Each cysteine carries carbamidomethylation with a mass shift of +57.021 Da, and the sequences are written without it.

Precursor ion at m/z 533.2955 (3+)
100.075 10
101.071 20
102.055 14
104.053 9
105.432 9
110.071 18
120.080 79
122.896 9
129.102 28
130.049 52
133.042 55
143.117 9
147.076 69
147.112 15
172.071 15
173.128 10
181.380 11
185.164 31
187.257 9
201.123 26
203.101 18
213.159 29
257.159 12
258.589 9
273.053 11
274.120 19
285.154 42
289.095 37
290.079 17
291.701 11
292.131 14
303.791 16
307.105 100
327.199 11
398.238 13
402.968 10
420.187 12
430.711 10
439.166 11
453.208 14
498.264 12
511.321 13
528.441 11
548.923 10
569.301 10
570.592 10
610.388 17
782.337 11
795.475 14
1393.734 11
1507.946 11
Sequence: VLIQGVAGGVGNLLCQ [0.90]
Modified residues: only the fixed ones | Theoretical neutral mass: 1596.8658 Da | Matched intensity: 50% | Cleavages seen: 7 of 15 | Neutral mass: 1596.865 Da | Specificity: one end was not made by the enzyme
Peak labels: 101.071 imm. Q; 130.049 y1-NH3; 133.042 imm. C(cam); 147.076 y1; 185.164 a2; 213.159 b2; 285.154 int(QGV); 289.095 y2-H2O; 290.079 y2-NH3; 307.105 y2; 398.238 int(IQGV); 420.187 y3; 511.321 b5; 610.388 b6; 795.475 b9

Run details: Species: Actinia fragacea. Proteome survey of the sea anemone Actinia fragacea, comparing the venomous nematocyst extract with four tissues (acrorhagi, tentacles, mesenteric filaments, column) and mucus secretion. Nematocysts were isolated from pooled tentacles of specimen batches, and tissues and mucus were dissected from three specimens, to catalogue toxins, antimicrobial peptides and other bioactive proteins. Sample conditions: extract: SDT buffer protein extract, trypsin digest. Enzymatic digestion was performed using trypsin. The measurements used Q Exactive HF as the mass spectrometer and HCD for fragmentation.